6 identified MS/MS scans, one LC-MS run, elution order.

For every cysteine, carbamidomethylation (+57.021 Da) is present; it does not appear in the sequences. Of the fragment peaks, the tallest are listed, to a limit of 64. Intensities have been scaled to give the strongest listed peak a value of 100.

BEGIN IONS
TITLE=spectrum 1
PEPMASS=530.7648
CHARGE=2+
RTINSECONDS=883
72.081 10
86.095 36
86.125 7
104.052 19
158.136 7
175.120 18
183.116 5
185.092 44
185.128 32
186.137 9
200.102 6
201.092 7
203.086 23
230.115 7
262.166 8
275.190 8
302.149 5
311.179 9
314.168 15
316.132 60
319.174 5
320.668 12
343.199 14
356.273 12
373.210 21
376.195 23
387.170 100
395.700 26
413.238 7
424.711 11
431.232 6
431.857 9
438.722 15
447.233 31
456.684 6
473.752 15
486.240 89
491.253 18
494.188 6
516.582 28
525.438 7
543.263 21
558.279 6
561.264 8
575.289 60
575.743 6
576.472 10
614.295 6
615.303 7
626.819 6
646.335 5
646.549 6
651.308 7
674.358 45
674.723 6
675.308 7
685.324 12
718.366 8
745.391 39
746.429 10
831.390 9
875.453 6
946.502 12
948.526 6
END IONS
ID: (+42.01)-AAMAVGAAGGSR, almost certain, 99%
Elemental formula: C42H73N15O15S; Matched intensity: 57%
Annotation:
175.120 → y1
319.174 → y3
376.195 → y4
447.233 → y5
575.289 → y7
674.358 → y8
745.391 → y9
438.722 → y10^2
185.092 → b2
316.132 → b3
387.170 → b4
486.240 → b5
543.263 → b6
614.295 → b7
685.324 → b8
302.149 → y3-17
200.102 → int(GAA)
203.086 → int(AM)
72.081 → imm V
104.052 → imm M

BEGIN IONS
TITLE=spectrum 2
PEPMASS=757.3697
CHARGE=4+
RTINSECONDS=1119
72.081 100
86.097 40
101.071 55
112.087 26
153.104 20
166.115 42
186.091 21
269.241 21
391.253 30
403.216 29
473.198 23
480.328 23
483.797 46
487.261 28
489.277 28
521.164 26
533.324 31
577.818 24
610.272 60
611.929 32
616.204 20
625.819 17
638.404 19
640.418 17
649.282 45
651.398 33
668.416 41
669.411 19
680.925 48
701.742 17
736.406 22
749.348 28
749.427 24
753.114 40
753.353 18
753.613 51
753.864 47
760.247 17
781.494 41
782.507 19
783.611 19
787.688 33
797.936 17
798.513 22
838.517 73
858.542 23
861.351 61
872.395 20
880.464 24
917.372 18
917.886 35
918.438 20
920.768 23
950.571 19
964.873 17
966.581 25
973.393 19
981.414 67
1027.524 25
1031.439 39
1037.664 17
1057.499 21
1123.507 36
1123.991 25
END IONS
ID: IRPITSIGQVQNYMEHHCNNSTDRR, highly likely, 90%
Elemental formula: C124H200N44O41S2; Matched intensity: 41%
Annotation:
166.115 → y2^2
917.372 → y14^2
611.929 → y14^3
981.414 → y15^2
1123.507 → y18^2
480.328 → b4
668.416 → b6
781.494 → b7
391.253 → b7^2
838.517 → b8
966.581 → b9
483.797 → b9^2
533.324 → b10^2
651.398 → b6-17
640.418 → a6
753.114 → precursor-17^4
72.081 → imm V
86.097 → imm L/I
101.071 → imm Q
112.087 → imm R-17

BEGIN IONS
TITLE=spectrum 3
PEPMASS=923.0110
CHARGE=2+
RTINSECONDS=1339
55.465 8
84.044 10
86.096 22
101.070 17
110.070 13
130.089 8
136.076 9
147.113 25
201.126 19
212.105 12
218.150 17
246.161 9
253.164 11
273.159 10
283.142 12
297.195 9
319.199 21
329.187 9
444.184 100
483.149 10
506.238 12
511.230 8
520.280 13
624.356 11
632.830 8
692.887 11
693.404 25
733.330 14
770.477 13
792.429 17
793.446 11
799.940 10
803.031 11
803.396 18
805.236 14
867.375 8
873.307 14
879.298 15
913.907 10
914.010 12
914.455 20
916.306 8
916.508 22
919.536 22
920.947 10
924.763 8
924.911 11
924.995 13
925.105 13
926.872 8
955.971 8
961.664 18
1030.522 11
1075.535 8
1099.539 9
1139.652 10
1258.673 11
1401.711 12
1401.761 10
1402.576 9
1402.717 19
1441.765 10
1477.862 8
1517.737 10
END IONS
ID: VFVDIRDTEPLIQTAK, highly likely, 90%
Elemental formula: C83H137N21O26; Matched intensity: 21%
Annotation:
147.113 → y1
218.150 → y2
319.199 → y3
770.477 → y7
692.887 → y12^2
799.940 → y14^2
1075.535 → b9
201.126 → y2-17
914.010 → precursor-18^2
84.044 → imm E-18
86.096 → imm L/I
101.070 → imm Q

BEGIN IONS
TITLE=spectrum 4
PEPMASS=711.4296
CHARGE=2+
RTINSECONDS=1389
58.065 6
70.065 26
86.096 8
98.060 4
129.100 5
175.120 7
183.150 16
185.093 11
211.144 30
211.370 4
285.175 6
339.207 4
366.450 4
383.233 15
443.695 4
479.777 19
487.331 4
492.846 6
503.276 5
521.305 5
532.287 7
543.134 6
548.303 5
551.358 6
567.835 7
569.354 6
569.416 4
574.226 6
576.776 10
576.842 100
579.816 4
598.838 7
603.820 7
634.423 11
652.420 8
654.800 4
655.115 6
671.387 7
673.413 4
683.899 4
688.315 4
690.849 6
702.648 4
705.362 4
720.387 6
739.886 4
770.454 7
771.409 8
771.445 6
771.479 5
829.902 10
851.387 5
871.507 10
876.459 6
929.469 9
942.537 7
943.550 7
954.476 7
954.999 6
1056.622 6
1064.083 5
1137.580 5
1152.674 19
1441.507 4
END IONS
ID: VGIPIATPALTVNR, highly likely, 90%
Elemental formula: C64H112N18O18; Matched intensity: 38%
Annotation:
175.120 → y1
770.454 → y7
871.507 → y8
942.537 → y9
1152.674 → y11
576.842 → y11^2
551.358 → b6
567.835 → y11-18^2
129.100 → a2
383.233 → int(PIAT)
70.065 → imm P
86.096 → imm L/I

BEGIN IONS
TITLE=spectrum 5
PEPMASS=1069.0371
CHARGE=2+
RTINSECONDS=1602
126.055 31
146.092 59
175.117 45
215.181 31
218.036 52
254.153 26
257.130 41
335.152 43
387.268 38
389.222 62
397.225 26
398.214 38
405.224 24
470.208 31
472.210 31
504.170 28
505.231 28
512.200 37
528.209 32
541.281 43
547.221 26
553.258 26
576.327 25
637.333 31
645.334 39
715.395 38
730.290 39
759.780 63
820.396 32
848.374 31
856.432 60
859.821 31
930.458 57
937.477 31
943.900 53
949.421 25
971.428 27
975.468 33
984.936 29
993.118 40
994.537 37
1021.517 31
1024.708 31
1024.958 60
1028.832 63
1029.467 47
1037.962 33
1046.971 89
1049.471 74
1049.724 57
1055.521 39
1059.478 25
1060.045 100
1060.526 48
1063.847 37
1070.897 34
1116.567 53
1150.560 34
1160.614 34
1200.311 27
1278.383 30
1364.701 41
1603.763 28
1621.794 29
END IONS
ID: LFQQQQFTFIAALEHCR, highly likely, 90%
Elemental formula: C97H145N27O26S; Matched intensity: 24%
Annotation:
175.117 → y1
335.152 → y2
472.210 → y3
1116.567 → y9
1364.701 → y11
389.222 → b3
645.334 → b5
1021.517 → b8
1603.763 → y13-17
930.458 → y15-17^2
1150.560 → b9-18
1060.045 → precursor-18^2
1060.526 → precursor-17^2

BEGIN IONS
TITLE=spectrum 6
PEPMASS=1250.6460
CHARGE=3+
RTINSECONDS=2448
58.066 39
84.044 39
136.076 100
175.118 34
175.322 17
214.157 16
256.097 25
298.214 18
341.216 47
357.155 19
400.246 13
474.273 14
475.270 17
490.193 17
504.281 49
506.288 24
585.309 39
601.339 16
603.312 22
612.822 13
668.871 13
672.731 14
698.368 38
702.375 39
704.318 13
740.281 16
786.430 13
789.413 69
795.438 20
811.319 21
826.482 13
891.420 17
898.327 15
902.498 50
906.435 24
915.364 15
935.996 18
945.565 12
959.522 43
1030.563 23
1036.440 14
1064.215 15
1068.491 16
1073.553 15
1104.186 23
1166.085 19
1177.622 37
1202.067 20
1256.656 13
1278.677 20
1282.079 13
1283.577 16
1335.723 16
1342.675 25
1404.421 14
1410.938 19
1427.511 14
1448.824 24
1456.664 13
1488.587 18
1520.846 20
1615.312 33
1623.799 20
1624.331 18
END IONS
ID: QIVYPPPGEGALLLASYTWSDAAATFAGLSVEDALR, highly likely, 90%
Elemental formula: C172H261N41O53; Matched intensity: 53%
Annotation:
175.118 → y1
474.273 → y4
603.312 → y5
702.375 → y6
789.413 → y7
902.498 → y8
959.522 → y9
1030.563 → y10
1177.622 → y11
1278.677 → y12
1623.799 → y32^2
341.216 → b3
504.281 → b4
601.339 → b5
795.438 → b7
1335.723 → b13
1448.824 → b14
585.309 → y5-18
1615.312 → y32-17^2
214.157 → a2
298.214 → int(ALL)
490.193 → int(TWSD)
84.044 → imm E-18
136.076 → imm Y

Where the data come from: Sample: Equus caballus. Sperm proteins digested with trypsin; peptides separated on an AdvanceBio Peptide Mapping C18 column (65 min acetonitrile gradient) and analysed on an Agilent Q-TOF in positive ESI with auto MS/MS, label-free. Conditions of this sample: material: spermatozoa; method: reversed-phase UHPLC, positive ESI, Q-TOF, auto MS/MS, label-free. Protease: trypsin. MS2 fragmentation method: CID.